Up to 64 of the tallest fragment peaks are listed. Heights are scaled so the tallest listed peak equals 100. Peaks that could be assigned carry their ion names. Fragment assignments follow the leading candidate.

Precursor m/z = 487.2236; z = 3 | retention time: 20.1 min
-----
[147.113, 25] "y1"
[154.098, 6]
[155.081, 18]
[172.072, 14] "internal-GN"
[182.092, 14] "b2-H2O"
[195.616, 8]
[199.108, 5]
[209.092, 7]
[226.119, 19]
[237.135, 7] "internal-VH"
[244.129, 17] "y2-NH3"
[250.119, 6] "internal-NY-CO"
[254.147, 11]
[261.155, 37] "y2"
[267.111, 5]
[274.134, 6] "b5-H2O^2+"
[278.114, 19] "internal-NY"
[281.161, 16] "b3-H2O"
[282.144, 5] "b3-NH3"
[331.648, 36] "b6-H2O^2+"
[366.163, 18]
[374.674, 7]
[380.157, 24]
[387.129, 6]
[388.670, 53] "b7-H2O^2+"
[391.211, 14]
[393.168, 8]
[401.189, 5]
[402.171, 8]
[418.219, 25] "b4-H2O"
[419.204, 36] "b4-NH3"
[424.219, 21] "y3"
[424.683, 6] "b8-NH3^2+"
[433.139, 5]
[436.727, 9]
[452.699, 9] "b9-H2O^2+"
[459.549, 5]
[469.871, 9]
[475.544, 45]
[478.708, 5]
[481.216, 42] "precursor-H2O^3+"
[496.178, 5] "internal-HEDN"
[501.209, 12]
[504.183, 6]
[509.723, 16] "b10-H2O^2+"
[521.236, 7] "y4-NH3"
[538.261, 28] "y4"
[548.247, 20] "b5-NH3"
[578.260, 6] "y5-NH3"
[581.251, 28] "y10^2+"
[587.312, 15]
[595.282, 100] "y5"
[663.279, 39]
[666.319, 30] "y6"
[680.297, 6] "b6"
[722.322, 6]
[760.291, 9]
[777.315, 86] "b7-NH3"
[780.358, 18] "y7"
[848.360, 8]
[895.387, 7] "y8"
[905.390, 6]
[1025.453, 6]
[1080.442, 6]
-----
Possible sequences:
1. QAVHEDNAGNYNK (confidence 99%)
PTMs: none
Precursor error: +0.1 ppm
From protein: Protein SUPPRESSOR OF K(+) TRANSPORT GROWTH DEFECT 1 (SKD1, Q9ZNT0)
Residues: 15-27
Order not shown by the fragments: Q1-V3, H4-E5

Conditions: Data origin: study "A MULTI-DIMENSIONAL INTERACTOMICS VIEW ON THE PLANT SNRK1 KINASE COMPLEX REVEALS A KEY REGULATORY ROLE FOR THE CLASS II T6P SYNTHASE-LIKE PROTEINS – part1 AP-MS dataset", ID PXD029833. Source organism: Arabidopsis thaliana. Protease: trypsin.